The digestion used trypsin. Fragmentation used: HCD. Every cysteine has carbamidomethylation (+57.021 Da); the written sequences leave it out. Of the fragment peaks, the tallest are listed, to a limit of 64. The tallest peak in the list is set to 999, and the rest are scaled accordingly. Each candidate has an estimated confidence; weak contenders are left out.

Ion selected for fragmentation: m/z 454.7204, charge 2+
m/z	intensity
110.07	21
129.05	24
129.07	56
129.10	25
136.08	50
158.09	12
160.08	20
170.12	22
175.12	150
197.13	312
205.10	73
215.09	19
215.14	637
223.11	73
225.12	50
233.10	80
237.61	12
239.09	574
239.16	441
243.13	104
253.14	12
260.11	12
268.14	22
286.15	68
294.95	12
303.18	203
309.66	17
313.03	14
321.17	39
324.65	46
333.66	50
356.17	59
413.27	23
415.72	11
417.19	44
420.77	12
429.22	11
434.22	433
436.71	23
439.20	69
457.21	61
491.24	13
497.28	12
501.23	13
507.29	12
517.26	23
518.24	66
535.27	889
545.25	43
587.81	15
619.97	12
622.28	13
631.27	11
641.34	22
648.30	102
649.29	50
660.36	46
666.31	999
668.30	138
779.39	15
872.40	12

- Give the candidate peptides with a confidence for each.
  1) EIMTMQR, 99%

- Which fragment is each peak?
  y1-NH3 = 158.09 | y1 = 175.12 | int. MT-CO = 205.10 | int. MT-H2O = 215.09 | a2 = 215.14 | b2-H2O = 225.12 | int. MT = 233.10 | b2 = 243.13 | int. MQ = 260.11 | y4^2+ = 268.14 | y2-NH3 = 286.15 | y2 = 303.18 | y5-H2O^2+ = 324.65 | y5^2+ = 333.66 | b3-H2O = 356.17 | y3-NH3 = 417.19 | y3 = 434.22 | b4-H2O = 457.21 | y4-H2O = 517.26 | y4-NH3 = 518.24 | y4 = 535.27 | y5-H2O = 648.30 | y5-NH3 = 649.29 | y5 = 666.31 | y6 = 779.39

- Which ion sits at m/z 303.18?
  The annotation at m/z 303.18 is y2, which stands for the last 2 residues (QR), charge 1+.

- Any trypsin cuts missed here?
  No, none.

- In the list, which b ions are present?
  b2.